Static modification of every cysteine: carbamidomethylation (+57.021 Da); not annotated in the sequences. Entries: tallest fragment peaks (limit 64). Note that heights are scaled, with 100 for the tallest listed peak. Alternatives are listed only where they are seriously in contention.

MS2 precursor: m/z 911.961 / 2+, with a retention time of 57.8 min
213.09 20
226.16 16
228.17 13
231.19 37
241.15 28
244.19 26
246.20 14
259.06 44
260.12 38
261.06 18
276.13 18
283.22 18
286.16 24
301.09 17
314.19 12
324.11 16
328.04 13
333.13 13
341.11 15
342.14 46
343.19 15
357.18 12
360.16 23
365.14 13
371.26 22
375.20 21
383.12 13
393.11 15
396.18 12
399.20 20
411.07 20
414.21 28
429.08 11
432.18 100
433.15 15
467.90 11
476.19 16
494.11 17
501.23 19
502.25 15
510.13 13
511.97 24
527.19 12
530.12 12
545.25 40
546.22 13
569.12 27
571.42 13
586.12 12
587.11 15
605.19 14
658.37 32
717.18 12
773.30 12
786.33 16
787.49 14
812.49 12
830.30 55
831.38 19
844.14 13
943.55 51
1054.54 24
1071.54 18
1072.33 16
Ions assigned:
| m/z | ion |
|---|---|
| 375.20 | y3 |
| 432.18 | y4 |
| 545.25 | y5 |
| 658.37 | y6 |
| 773.30 | y7 |
| 830.30 | y8 |
| 943.55 | y9 |
| 1071.54 | y10 |
| 259.06 | b2 |
| 360.16 | b3 |
| 605.19 | b6 |
| 357.18 | y3-18 |
| 414.21 | y4-18 |
| 1054.54 | y10-17 |
| 342.14 | b3-18 |
| 429.08 | b4-18 |
| 530.12 | b5-18 |
| 587.11 | b6-18 |
| 231.19 | a2 |
| 433.15 | y4 iso1 |
| 546.22 | y5 iso1 |
| 831.38 | y8 iso1 |
Best candidate: EETSTGFQLGDLIGDKL
Probability: 0.99
Elemental formula: C79H127N19O30; Calculated mass: 1821.8996 Da; Bond coverage: 11 of 16; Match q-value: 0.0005; Organism: Bacillus subtilis; Stretches of unproven order: S4-G6, D15-L17

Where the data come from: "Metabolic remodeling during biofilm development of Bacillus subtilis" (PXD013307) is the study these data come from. The origin of the sample is Bacillus subtilis subsp. subtilis NCIB 3610 = ATCC 6051 = DSM 10. Recorded for this sample: strain: NCIB 3610; material: pellicle biofilm cells; time: 32 h. Protein digestion was performed with trypsin. Fragmentation: HCD. Expect fragment mass errors of up to 0.5 m/z.